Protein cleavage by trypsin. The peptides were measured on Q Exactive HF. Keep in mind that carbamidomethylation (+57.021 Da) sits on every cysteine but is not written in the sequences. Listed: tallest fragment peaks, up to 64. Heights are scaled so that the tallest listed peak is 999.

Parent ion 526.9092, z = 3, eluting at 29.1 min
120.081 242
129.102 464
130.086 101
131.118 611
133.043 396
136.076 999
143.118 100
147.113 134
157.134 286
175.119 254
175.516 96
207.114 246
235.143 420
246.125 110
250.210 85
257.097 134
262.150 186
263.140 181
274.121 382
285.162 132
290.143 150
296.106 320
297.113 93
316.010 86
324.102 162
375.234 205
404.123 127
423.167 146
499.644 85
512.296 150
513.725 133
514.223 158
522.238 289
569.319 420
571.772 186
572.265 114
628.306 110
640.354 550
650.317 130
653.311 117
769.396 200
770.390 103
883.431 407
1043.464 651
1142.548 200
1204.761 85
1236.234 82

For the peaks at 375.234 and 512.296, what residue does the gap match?
The gap amounts to 137.062; the matching residue is histidine (H) at residue mass 137.059.

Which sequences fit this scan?
LCYVCNEAGHISR
Match confidence: 0.99
Also possible: none found

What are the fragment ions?
175.12 y1, 262.15 y2, 375.23 y3, 512.30 y4, 569.32 y5, 285.16 y5(2+), 640.35 y6, 769.40 y7, 883.43 y8, 1043.46 y9, 522.24 y9(2+), 1142.55 y10, 571.77 y10(2+), 653.31 y11(2+), 274.12 b2, 513.73 y9-NH3(2+), 246.13 a2, 235.14 internal-YV-CO, 263.14 internal-YV, 296.11 internal-CY-CO, 324.10 internal-CY, 404.12 internal-CNE, 423.17 internal-CYV, 133.04 imm. C(cam), 136.08 imm. Y, 514.22 y9-NH3(2+) isotope

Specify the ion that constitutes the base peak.
m/z 136.076 is assigned as imm. Y, that is, the immonium ion of tyrosine.